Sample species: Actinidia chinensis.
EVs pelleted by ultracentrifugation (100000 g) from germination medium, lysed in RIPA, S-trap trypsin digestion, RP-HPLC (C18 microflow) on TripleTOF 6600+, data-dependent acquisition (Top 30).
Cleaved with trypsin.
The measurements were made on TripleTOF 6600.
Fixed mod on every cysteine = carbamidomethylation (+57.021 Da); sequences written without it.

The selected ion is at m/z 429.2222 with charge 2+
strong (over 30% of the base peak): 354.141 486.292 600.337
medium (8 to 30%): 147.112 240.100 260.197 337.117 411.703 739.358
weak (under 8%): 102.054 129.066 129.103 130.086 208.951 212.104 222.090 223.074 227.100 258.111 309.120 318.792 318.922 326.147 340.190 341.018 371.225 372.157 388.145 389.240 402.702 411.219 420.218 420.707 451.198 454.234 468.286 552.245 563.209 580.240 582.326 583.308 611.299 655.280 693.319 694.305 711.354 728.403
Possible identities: {"EQNPEIK": "99%"}
Modified residues: none
Molecular formula: C36H60N10O14
Calculated mass: 856.4290 Da
Matched intensity: 76%
Bond coverage: 6 of 6
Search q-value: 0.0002
Ion assignments: 147.11 [y1], 260.20 [y2], 389.24 [y3], 486.29 [y4], 600.34 [y5], 728.40 [y6], 258.11 [b2], 372.16 [b3], 129.10 [y1-18], 130.09 [y1-17], 371.23 [y3-18], 468.29 [y4-18], 582.33 [y5-18], 583.31 [y5-17], 711.35 [y6-17], 240.10 [b2-18], 354.14 [b3-18], 451.20 [b4-18], 580.24 [b5-18], 693.32 [b6-18], 694.31 [b6-17], 102.05 [a1], 420.22 [precursor-18^2+], 420.71 [precursor-17^2+], 212.10 [int NP], 340.19 [int PEI], 454.23 [int NPEI]